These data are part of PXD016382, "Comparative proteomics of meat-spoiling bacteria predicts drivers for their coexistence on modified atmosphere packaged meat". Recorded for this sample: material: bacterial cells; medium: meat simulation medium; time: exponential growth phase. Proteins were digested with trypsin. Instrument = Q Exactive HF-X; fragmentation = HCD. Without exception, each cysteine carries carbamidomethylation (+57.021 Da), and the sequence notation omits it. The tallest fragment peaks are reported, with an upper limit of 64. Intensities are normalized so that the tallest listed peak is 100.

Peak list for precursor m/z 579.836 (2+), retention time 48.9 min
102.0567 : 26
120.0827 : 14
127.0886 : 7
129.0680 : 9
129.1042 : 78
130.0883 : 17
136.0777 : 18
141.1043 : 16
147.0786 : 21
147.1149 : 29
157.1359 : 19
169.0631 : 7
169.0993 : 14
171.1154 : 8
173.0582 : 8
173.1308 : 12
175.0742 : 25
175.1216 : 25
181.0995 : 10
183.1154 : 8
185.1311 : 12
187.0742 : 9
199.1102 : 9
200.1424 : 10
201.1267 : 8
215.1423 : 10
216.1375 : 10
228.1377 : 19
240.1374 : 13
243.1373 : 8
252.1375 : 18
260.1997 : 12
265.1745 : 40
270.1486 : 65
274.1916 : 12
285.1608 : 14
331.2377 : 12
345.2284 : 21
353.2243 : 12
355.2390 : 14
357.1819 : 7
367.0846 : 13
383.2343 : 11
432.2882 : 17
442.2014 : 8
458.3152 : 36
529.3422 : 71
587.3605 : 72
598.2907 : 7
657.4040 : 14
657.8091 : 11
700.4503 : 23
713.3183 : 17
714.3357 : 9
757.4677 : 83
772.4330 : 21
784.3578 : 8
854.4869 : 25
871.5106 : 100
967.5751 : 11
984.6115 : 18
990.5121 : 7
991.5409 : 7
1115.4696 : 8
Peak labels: 102.0567 [imm. E], 147.0786 [a2], 175.0742 [b2], 175.1216 [y1], 270.1486 [b3-H2O], 274.1916 [y2], 285.1608 [LNG internal], 345.2284 [y3], 442.2014 [b5-NH3], 458.3152 [y4], 587.3605 [y5], 700.4503 [y6], 757.4677 [y7], 854.4869 [y8-NH3], 871.5106 [y8], 967.5751 [y9-NH3]
Rank 1: SSLNGLELAVR
P(correct): 99%
Other contenders: -
PTMs: none; Chemical formula: C49H87N15O17; Explained intensity: 43%; Backbone bonds with an ion: 9 of 10